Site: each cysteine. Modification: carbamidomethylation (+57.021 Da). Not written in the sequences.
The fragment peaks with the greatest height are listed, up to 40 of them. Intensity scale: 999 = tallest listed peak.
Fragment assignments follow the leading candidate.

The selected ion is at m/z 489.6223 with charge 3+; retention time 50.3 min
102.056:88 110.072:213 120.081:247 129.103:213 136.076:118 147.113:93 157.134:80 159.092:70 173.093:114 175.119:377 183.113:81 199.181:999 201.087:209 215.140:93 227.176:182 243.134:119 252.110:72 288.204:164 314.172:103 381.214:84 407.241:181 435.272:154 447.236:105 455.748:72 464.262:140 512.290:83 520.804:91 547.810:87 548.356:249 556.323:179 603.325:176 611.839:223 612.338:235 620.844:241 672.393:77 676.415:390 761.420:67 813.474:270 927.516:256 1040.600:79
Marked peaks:
y_1 +R	175.119
y_2 +I	288.204
y_3 +F	435.272
y_4 +L	548.356
y_5 +Q	676.415
y_6 +H	813.474
y_6++	407.241
y_7 +N	927.516
y_7++	464.262
y_8 +L	1040.600
y_8++	520.804
y_9++ +A	556.323
y_10++ +E	620.844
b_2 +LI	227.176
y_7-NH3++	455.748
y_8-NH3++	512.290
y_9-NH3++	547.810
y_10-H2O++	611.839
a_2	199.181
EA-CO internal	173.093
EA internal	201.087
IE-CO internal	215.140
IE internal	243.134
NH internal	252.110
IEA internal	314.172
Imm-E	102.056
Imm-H	110.072
Imm-F	120.081
y_10-H2O++ iso1	612.338
Candidate: LIEALNHQLFIR (near certain)
Formula: C68H111N19O17 | Calculated mass: 1465.8405 Da | Mass error: +3.1 ppm | Observed mass: 1465.845 Da

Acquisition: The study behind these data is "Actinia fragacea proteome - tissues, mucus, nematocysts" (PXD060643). The origin of the sample is Actinia fragacea. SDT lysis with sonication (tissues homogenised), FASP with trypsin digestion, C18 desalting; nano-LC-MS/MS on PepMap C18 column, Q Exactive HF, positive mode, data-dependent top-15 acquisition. Cleaved with trypsin. Setup: Q Exactive HF, HCD.